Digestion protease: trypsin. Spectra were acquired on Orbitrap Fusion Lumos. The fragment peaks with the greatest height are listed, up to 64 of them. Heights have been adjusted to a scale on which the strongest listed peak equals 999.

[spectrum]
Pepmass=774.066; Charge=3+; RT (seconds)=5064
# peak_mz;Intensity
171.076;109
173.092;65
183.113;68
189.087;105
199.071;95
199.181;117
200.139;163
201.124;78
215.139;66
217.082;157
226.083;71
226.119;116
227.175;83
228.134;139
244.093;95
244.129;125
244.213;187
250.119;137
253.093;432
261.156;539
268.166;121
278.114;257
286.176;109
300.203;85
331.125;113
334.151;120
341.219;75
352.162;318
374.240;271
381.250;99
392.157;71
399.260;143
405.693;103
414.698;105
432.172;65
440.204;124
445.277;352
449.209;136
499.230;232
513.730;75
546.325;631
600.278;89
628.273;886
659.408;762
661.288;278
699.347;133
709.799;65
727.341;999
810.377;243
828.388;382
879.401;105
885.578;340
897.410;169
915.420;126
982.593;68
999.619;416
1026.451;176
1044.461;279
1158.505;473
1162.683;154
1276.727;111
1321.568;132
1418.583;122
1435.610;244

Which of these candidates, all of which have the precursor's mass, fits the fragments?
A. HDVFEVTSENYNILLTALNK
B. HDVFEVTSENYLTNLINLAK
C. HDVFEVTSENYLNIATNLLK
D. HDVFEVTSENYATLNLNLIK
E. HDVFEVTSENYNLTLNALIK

It is A, HDVFEVTSENYNILLTALNK.

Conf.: 99%
Ions assigned: 171.08 = internal TS-H2O, 173.09 = internal TA, 183.11 = internal VT-H2O, 189.09 = internal TS, 199.07 = internal SE-H2O, 199.18 = internal IL-CO, 200.14 = internal NI-CO, 201.12 = internal VT, 215.14 = internal LT, 217.08 = internal SE, 226.08 = internal EN-H2O, 227.18 = internal IL, 228.13 = internal NI, 244.09 = internal EN, 244.13 = y2-NH3, 250.12 = b4++, 253.09 = b2, 261.16 = y2, 268.17 = internal LTA-H2O, 278.11 = internal NY, 286.18 = internal LTA, 331.13 = internal SEN, 334.15 = b3-H2O, 341.22 = internal NIL, 352.16 = b3, 374.24 = y3, 392.16 = internal NYN, 399.26 = internal LLTA, 405.69 = b7-H2O++, 414.70 = b7++, 432.17 = internal TSEN, 445.28 = y4, 449.21 = b8-H2O++, 499.23 = b4, 513.73 = b9-H2O++, 546.33 = y5, 600.28 = a5, 628.27 = b5, 659.41 = y6, 661.29 = b11++, 699.35 = a6, 709.80 = b12-NH3++, 727.34 = b6, 810.38 = b7-H2O, 828.39 = b7, 885.58 = y8, 897.41 = b8-H2O, 915.42 = b8, 982.59 = y9-NH3, 999.62 = y9, 1026.45 = b9-H2O, 1044.46 = b9, 1158.51 = b10, 1162.68 = y10, 1276.73 = y11, 1321.57 = b11, 1418.58 = b12-NH3, 1435.61 = b12